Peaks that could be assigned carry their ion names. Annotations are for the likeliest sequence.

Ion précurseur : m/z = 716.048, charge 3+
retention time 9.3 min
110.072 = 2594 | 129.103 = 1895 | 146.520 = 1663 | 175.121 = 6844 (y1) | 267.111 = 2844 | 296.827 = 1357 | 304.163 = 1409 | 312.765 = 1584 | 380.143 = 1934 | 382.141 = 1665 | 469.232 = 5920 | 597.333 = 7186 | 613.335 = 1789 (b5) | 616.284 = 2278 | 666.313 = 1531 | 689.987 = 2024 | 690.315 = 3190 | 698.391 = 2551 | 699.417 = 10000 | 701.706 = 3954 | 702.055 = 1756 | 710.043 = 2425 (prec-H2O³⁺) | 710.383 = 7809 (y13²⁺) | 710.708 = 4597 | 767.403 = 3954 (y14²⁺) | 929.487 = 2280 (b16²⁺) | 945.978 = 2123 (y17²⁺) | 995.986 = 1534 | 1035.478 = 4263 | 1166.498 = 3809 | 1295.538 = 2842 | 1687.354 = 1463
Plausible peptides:
#1 VREIDNTSVTVERKTEGGR, high
Modifications: none
Elemental formula: C87H152N30O33
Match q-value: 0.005
Measured neutral mass: 2145.122 Da
Residues the ladder does not order: V1-R2, E3-D5, T7-E16

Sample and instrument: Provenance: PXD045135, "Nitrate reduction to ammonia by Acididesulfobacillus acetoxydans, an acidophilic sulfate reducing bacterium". Organism: Acididesulfobacillus acetoxydans. Sample details: strain: DSM 29876; material: cells; medium: anoxic basal medium with glycerol and yeast extract; time: mid-exponential phase; treatment: sulfate as electron acceptor (20 mM sulfate). Proteolysis was carried out with trypsin. Mass spectrometer Orbitrap Exploris 480, fragmentation HCD.